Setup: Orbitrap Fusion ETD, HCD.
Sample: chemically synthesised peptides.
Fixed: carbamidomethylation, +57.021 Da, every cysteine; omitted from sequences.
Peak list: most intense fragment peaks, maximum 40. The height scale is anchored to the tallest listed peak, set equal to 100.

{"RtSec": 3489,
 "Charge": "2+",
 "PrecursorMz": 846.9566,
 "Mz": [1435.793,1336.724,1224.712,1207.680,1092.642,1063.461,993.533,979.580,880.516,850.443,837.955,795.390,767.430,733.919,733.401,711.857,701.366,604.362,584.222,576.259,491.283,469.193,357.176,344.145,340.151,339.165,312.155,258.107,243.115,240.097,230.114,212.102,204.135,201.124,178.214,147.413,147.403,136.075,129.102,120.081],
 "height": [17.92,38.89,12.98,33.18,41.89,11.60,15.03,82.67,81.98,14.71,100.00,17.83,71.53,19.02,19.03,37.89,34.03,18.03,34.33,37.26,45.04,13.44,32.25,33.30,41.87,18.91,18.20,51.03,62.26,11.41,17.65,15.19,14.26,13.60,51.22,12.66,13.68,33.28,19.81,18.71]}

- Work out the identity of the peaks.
  204.14	y2 +GK
491.28	y5 +SSL
604.36	y6 +L
767.43	y7 +Y
880.52	y8 +I
979.58	y9 +V
1092.64	y10 +I
1207.68	y11 +D
1336.72	y12 +E
1435.79	y13 +V
258.11	b2 +QE
357.18	b3 +V
129.10	y1-H2O
240.10	b2-H2O
339.17	b3-H2O
340.15	b3-NH3
469.19	b4-NH3
584.22	b5-NH3
795.39	b7-H2O
230.11	a2
837.96	parent-H2O^2
201.12	internal LS
344.15	internal VED
136.08	Imm-Y

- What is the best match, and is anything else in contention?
  1. QEVEDIVIYLSSLGK [0.99]